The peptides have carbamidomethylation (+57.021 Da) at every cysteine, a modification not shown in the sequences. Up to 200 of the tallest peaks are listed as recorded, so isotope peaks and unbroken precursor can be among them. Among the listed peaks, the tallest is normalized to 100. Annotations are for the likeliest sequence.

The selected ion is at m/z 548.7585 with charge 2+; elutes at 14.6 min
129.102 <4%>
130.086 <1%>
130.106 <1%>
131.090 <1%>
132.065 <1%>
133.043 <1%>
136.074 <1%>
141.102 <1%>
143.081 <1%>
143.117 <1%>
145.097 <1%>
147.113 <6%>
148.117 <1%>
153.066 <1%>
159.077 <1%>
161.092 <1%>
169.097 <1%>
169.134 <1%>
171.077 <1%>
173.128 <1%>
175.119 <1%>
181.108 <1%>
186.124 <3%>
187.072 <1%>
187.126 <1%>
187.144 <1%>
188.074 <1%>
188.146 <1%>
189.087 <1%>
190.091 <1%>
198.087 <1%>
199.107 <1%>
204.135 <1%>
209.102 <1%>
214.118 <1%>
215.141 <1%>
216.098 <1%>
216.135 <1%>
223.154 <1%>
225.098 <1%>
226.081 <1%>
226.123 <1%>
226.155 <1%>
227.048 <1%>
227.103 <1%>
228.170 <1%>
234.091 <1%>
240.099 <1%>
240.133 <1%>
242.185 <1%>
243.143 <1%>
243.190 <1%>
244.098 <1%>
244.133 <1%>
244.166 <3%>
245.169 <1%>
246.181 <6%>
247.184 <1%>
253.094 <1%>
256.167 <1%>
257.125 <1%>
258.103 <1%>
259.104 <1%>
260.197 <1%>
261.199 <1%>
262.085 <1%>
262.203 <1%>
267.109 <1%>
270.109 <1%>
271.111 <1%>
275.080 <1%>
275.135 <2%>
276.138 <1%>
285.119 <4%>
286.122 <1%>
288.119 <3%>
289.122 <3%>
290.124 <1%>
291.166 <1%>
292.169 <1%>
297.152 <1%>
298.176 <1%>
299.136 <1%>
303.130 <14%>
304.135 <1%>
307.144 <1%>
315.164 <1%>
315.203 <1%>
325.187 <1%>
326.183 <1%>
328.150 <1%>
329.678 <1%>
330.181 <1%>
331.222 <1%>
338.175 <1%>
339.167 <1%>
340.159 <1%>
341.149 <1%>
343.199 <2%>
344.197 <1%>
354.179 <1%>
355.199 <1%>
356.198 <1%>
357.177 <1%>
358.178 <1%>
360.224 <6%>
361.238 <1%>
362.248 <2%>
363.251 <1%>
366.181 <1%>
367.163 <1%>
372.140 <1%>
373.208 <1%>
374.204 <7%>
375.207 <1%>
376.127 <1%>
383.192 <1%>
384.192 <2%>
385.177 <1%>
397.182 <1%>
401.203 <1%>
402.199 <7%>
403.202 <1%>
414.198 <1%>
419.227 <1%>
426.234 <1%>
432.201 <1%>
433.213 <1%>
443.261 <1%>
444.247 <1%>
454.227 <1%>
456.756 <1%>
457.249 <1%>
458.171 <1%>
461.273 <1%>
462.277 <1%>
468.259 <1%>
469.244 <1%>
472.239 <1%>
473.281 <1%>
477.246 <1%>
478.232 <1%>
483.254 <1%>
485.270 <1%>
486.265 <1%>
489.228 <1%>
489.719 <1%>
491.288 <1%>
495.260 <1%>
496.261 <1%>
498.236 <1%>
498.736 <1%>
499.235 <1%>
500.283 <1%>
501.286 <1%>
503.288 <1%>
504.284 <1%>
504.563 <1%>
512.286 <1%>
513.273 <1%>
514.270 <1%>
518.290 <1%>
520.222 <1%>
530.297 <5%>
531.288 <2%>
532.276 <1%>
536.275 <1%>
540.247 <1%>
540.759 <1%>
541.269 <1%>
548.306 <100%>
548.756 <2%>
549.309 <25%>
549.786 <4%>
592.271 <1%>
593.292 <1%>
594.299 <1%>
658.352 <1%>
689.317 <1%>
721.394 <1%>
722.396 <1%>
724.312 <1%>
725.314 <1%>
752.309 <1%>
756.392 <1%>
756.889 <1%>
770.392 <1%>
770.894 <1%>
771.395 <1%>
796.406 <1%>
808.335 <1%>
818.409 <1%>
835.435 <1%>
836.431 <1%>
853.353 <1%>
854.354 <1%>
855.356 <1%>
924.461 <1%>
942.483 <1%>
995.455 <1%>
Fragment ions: y1+ +K at 147.113 | y2+ +P at 244.166 | y3+ +E at 373.208 | y4+ +Y at 536.275 | y5+ +G at 593.292 | y5++ at 297.152 | y6+ +K at 721.394 | y7+ +N at 835.435 | y8+ +C at 995.455 | y8++ at 498.236 | b2+ +TC at 262.085 | b3+ +N at 376.127 | b6+ +KGY at 724.312 | b7+ +E at 853.353 | y1-H2O+ at 129.102 | y1-NH3+ at 130.086 | y2-H2O+ at 226.155 | y3-H2O+ at 355.199 | y7-NH3+ at 818.409 | y8-H2O++ at 489.228 | y8-NH3++ at 489.719 | b4-NH3++ at 244.098 | a2+ at 234.091 | prec-NH3++ at 540.247 | prec++ at 548.756 | imm C(cam) at 133.043 | imm Y at 136.074 | y1-H2O+ M+1 at 130.106 | y1-NH3+ M+1 at 131.090 | y1+ M+1 at 148.117 | y2+ M+1 at 245.169 | y8++ M+1 at 498.736 | y8++ M+2 at 499.235 | y5+ M+1 at 594.299 | y6+ M+1 at 722.396 | b6+ M+1 at 725.314 | y7+ M+1 at 836.431 | b7+ M+1 at 854.354 | b7+ M+2 at 855.356
Best candidate: TCNKGYEPK
Chance of being right: 90%
Formula: C46H73N13O16S; Theoretical neutral mass: 1095.5019 Da; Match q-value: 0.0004; Taxon: Dicentrarchus labrax; Observed mass: 1095.502 Da; Termini: one end was not made by the enzyme

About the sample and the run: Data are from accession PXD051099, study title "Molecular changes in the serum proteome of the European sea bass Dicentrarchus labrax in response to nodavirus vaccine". The sample is from Dicentrarchus labrax. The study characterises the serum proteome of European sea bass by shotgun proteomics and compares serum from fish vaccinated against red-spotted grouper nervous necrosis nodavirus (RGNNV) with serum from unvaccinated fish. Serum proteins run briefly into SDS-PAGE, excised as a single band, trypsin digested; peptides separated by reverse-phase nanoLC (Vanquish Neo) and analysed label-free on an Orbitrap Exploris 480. Conditions of this sample: material: blood serum. The protease used was trypsin. Acquisition instrument: Orbitrap Exploris 480.